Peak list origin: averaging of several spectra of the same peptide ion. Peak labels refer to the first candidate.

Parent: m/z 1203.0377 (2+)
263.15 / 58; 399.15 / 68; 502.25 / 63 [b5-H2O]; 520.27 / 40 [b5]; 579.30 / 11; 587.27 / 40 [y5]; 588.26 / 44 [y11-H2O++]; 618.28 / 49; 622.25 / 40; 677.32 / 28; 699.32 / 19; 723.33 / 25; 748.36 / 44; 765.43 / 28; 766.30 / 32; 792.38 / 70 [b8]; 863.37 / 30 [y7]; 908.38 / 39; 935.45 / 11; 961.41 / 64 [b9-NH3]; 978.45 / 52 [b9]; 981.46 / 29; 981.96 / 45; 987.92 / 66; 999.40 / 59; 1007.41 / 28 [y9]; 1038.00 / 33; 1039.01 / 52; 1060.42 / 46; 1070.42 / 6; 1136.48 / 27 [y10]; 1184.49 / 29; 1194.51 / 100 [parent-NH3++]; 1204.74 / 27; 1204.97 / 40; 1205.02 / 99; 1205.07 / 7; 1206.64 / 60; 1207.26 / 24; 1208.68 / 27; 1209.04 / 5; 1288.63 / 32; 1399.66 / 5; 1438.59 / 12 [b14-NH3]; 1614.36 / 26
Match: VLGYSSNAWYAGEGSFEEPEGR, 0.90
Modified residues: none; Order not shown by the fragments: V1-S5, S6-A8, Y10-G12, G14-S15, F16-E17, E18-R22

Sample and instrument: Organism of origin: Zea mays. Method used for fragmentation: CID.